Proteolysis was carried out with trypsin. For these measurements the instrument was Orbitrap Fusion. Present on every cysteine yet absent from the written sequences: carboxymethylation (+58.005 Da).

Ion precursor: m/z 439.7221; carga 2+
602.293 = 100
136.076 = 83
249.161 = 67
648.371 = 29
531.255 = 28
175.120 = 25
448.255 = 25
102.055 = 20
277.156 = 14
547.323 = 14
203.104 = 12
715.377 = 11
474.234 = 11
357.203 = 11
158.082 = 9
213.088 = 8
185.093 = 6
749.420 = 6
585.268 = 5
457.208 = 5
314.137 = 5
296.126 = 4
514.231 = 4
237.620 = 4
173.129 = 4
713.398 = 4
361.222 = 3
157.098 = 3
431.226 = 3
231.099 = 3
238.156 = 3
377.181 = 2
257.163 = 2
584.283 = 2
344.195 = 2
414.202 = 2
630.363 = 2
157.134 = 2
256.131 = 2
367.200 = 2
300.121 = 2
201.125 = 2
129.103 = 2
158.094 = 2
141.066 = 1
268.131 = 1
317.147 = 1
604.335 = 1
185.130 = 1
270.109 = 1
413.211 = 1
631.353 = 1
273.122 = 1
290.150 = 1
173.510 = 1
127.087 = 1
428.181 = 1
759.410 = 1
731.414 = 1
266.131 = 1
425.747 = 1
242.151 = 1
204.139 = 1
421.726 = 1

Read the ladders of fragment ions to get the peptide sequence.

The precursor at m/z 439.7221, charge 2+, has a neutral mass of 877.430 Da.

y ladder as read from the C-terminus, with water plus a proton (19.018) as the base:
y1 175.120: +156.102 = R
y2 290.150: +115.030 = D
y3 377.181: +87.031 = S
y4 474.234: +97.053 = P
y5 531.255: +57.021 = G
y6 602.293: +71.038 = A
y7 715.377: +113.084 = L/I
The last y ion falls 163.06 short of MH+, which corresponds to Y

Answer: the peptide is YLAGPSDR, with calculated mass 877.429 Da. Note that the steps do not separate L from I.

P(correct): 99%
Assigned peaks:
y6+: 602.293
imm(Y): 136.076
a2+: 249.161
y5+: 531.255
y1+: 175.120
b2+: 277.156
y7+: 715.377
y4+: 474.234
PS internal: 185.093
y6-NH3+: 585.268
y4-NH3+: 457.208
y5-NH3+: 514.231
y4++: 237.620
PS-CO internal: 157.098
y3+: 377.181
y6-H2O+: 584.283
LA-CO internal: 157.134
PSD internal: 300.121
y1-NH3+: 158.094
LA internal: 185.130
y2-NH3+: 273.122
y2+: 290.150
y5++: 266.131
LAG internal: 242.151